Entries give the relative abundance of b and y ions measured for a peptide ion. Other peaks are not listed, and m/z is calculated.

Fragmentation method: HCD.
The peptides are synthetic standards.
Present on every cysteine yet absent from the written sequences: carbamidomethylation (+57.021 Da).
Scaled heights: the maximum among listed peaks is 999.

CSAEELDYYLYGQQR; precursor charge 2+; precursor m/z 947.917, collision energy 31
1205.559 : 999 y9; 927.468 : 802 y7; 1090.532 : 753 y8; 488.258 : 730 y4; 651.321 : 722 y5;
764.405 : 659 y6; 1318.643 : 525 y10; 319.107 : 444 b3; 1447.685 : 310 y11; 248.070 : 309 b2;
448.150 : 286 b4; 577.192 : 222 b5; 175.119 : 138 y1; 1576.728 : 131 y12; 303.178 : 110 y2;
805.303 : 105 b7; 1647.765 : 77 y13; 431.236 : 71 y3; 690.276 : 59 b6; 968.367 : 58 b8;
1131.430 : 35 b9

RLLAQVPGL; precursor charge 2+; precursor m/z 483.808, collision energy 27
286.176 : 999 y3; 681.441 : 996 b6; 582.372 : 250 b5; 835.515 : 49 b8; 385.245 : 36 y4;
291.690 : 32 b5^2; 454.314 : 27 b4; 132.102 : 19 y1; 189.123 : 17 y2; 383.277 : 13 b3;
341.224 : 11 b6^2; 270.192 : 3 b2; 389.750 : 2 b7^2; 227.660 : 2 b4^2; 418.261 : 2 b8^2

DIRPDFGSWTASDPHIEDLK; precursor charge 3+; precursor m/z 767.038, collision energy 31
851.462 : 999 y7; 260.197 : 939 y2; 888.421 : 723 b8; 426.235 : 672 y7^2; 1448.644 : 441 b13;
597.299 : 433 b5; 1053.521 : 390 y9; 1124.558 : 359 y10; 801.389 : 325 b7; 1225.606 : 319 y11;
1020.458 : 316 b18^2; 147.113 : 304 y1; 385.219 : 238 b3; 1074.500 : 223 b9; 617.350 : 193 y5;
504.266 : 190 y4; 613.307 : 173 y11^2; 754.409 : 141 y6; 841.882 : 127 b15^2; 377.708 : 120 y6^2;
527.264 : 116 y9^2; 401.198 : 100 b7^2; 588.278 : 100 b10^2; 562.783 : 93 y10^2; 1175.548 : 83 b10;
375.224 : 77 y3; 444.714 : 72 b8^2; 1246.585 : 67 b11

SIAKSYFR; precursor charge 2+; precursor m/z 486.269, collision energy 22
386.211 : 999 y6^2; 771.415 : 954 y6; 572.283 : 678 y4; 201.123 : 367 b2; 700.378 : 318 y5;
272.160 : 129 b3; 485.251 : 128 y3; 350.692 : 119 y5^2; 442.753 : 98 y7^2; 175.119 : 50 y1;
400.255 : 41 b4; 797.419 : 24 b7; 322.187 : 17 y2; 650.351 : 9 b6

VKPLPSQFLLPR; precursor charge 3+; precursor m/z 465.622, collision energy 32
645.408 : 999 y5; 498.340 : 909 y4; 385.256 : 694 y3; 272.172 : 456 y2; 957.552 : 334 y8;
479.279 : 200 y8^2; 228.171 : 167 b2; 175.119 : 143 y1; 773.467 : 140 y6; 750.451 : 134 b7;
860.499 : 134 y7; 438.307 : 81 b4; 897.519 : 60 b8; 622.392 : 46 b6; 648.395 : 45 y11^2;
268.184 : 35 b5^2; 325.223 : 33 b3; 323.208 : 27 y5^2; 1070.636 : 19 y9; 535.821 : 16 y9^2;
375.729 : 14 b7^2; 1010.603 : 8 b9; 449.263 : 8 b8^2; 136.589 : 8 y2^2; 193.132 : 7 y3^2;
249.674 : 6 y4^2

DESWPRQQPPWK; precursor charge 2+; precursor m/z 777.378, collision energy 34
1027.459 : 999 b8; 527.298 : 871 y4; 147.113 : 672 y1; 245.077 : 349 b2; 1036.569 : 347 y8;
655.344 : 256 y10^2; 655.356 : 256 y5; 332.109 : 212 b3; 430.245 : 193 y3; 514.233 : 168 b8^2;
518.788 : 147 y8^2; 719.865 : 140 y11^2